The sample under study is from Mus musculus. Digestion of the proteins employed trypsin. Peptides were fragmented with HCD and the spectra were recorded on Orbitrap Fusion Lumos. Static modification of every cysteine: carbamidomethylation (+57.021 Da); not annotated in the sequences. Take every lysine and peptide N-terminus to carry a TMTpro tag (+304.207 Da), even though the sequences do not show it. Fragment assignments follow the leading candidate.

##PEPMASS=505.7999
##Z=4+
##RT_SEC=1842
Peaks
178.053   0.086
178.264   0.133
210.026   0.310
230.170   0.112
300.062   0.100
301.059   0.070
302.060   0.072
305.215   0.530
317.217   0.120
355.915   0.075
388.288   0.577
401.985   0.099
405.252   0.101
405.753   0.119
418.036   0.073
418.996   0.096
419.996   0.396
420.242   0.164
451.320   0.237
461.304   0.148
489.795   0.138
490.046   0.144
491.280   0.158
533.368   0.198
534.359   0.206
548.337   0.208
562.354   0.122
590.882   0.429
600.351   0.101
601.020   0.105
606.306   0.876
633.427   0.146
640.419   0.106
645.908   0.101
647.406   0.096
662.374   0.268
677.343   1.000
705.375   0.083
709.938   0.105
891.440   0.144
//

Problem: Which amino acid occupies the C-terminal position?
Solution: It is lysine (K).

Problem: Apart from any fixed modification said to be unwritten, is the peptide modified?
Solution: Yes, as follows: oxidation on M9.

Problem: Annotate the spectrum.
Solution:
m/z 305.215: tag ion
m/z 420.242: b1
m/z 451.320: y1
m/z 489.795: precursor-CH4SO^4
m/z 490.046: precursor-CH4SO^4 13C
m/z 491.280: b2
m/z 534.359: y2-CH4SO
m/z 606.306: b3
m/z 633.427: y3-CH4SO
m/z 647.406: internal-VDK
m/z 662.374: b7^2
m/z 677.343: b4
m/z 891.440: b6

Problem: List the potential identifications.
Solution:
1) DADAVDKVM(ox)K	90%

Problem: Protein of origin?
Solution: Protein S100-A1 (S100a1, P56565), residues 51 to 60.

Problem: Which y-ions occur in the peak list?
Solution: y1.

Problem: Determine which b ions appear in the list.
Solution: b1, b2, b3, b4, b6 and b7.

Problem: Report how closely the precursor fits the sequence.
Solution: Using the theoretical m/z of 505.7946, one obtains an error of +10.5 ppm.